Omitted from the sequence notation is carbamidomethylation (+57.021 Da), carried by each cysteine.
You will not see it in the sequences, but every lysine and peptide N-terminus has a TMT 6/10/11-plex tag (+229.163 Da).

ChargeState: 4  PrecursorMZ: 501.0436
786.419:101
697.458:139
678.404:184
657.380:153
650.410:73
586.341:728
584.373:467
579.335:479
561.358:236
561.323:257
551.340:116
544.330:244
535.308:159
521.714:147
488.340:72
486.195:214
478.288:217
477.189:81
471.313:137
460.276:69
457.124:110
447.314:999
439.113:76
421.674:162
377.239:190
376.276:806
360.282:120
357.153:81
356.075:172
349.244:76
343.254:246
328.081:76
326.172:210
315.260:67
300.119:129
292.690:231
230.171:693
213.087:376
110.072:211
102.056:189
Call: FTTVVDSPDLIHAK (99%)
Modified residues: only the fixed ones; Chemical formula: C86[13C]8H151N19[15N]2O26; Calculated monoisotopic mass: 2000.1348 Da; Error: +5.2 ppm; Share of listed intensity explained: 62%; Backbone bonds with an ion: 8 of 13; From protein: Nebulin-related-anchoring protein (Nrap, Q80XB4); Taxon: Mus musculus; Order not fixed by the main ion series: V5-L10
Annotated peaks:
786.419:101 "?"
697.458:139 "y4"
678.404:184 "b4"
657.380:153 "?"
650.410:73 "a4"
586.341:728 "?"
584.373:467 "y3"
579.335:479 "b3"
561.358:236 "?"
561.323:257 "b3-H2O"
551.340:116 "a3"
544.330:244 "?"
535.308:159 "?"
521.714:147 "?"
488.340:72 "?"
486.195:214 "?"
478.288:217 "b2"
477.189:81 "?"
471.313:137 "?"
460.276:69 "b2-H2O"
457.124:110 "?"
447.314:999 "y2"
439.113:76 "?"
421.674:162 "?"
377.239:190 "b1"
376.276:806 "y1"
360.282:120 "?"
357.153:81 "?"
356.075:172 "?"
349.244:76 "a1"
343.254:246 "?"
328.081:76 "?"
326.172:210 "internal PDL"
315.260:67 "?"
300.119:129 "internal DSP"
292.690:231 "y3²⁺"
230.171:693 "cleaved tag"
213.087:376 "internal PD"
110.072:211 "Imm-H"
102.056:189 "?"

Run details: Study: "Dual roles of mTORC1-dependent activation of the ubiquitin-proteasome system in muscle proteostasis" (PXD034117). The sample was taken from Mus musculus. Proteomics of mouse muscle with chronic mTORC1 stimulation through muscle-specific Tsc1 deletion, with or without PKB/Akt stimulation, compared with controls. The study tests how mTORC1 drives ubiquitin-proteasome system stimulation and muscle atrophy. Recorded for this sample: material: skeletal muscle. Digestion enzyme: trypsin. MS/MS acquired on Q Exactive HF.